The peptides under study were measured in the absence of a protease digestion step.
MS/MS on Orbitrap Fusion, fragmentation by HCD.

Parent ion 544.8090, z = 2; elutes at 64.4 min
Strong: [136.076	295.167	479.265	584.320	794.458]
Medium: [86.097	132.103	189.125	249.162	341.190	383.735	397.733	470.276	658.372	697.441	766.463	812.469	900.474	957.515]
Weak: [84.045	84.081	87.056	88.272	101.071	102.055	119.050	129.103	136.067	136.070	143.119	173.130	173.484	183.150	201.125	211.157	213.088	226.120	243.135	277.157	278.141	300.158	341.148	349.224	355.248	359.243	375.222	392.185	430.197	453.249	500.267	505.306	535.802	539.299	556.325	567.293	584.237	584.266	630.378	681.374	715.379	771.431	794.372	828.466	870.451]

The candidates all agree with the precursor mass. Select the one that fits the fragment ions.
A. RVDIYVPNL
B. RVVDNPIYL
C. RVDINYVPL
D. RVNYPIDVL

Candidate B.

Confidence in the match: confident
Annotated peaks: 132.103 y1, 295.167 y2, 505.306 y4, 355.248 b3, 470.276 b4, 584.320 b5, 681.374 b6, 341.190 b6^2, 794.458 b7, 397.733 b7^2, 957.515 b8, 479.265 b8^2, 277.157 y2-H2O, 453.249 b4-NH3, 567.293 b5-NH3, 556.325 a5, 766.463 a7, 535.802 p-H2O^2, 86.097 immonium L/I, 87.056 immonium N, 136.076 immonium Y